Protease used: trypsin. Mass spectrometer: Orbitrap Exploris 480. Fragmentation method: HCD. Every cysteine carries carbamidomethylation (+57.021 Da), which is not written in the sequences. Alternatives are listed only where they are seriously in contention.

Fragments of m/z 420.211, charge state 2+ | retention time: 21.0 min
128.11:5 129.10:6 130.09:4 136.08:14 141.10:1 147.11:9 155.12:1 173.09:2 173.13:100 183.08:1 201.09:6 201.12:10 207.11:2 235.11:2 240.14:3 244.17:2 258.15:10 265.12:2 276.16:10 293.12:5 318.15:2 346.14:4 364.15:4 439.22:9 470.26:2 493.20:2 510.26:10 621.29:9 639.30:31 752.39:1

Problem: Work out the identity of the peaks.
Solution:
ion	m/z
a2	173.13
y5	639.30
immonium Y	136.08
y4	510.26
y2	276.16
y2-H2O	258.15
b2	201.12
y3	439.22
y5-H2O	621.29
y1	147.11
int EA	201.09
y1-H2O	129.10
int YE	293.12
y1-NH3	130.09
int EAY	364.15
int EAY-H2O	346.14
int AY	235.11
int EAYE	493.20
int EA-CO	173.09
int AY-CO	207.11
int YE-CO	265.12
y6	752.39
int EA-H2O	183.08

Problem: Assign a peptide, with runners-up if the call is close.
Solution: SIEAYEK (99%)

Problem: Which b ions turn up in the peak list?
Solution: b2.

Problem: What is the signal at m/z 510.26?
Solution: Peak at m/z 510.26, assigned y4: the last 4 residues (AYEK), charge 1+.